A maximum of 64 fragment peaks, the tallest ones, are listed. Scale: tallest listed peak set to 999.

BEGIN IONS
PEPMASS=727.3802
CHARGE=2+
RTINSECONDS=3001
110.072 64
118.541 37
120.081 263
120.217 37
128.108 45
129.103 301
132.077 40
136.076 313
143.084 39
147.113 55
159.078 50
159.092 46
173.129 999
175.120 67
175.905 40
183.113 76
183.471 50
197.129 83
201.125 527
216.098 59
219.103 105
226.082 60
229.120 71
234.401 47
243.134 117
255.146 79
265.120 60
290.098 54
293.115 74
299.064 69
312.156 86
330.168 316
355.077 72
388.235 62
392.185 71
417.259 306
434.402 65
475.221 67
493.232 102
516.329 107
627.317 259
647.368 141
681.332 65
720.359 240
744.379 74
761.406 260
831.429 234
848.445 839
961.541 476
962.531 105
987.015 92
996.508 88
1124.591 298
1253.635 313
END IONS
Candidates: {"TVEYLSNMVGGRK": "confident"}
Theoretical neutral mass: 1452.7395 Da; Matched intensity: 66%; Cleavages seen: 9 of 12; From protein: Bleomycin hydrolase (BLMH, Q13867); Position in protein: 285-297; Observed mass: 1452.746 Da; Residues the ladder does not order: T1-V2, G10-R12
What each peak is:
y(1)-H2O: 129.103
immonium Y: 136.076
y(1): 147.113
a(2): 173.129
b(2)-H2O: 183.113
b(2): 201.125
VE internal: 229.120
EY-CO internal: 265.120
EY internal: 293.115
b(3)-H2O: 312.156
b(3): 330.168
VEY internal: 392.185
y(4): 417.259
b(4)-H2O: 475.221
b(4): 493.232
y(5): 516.329
y(11) 2+: 627.317
y(6): 647.368
y(7)-NH3: 744.379
y(7): 761.406
y(8): 848.445
y(10): 1124.591
y(11): 1253.635

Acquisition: The sample was prepared from Homo sapiens. Which fragmentation method? HCD.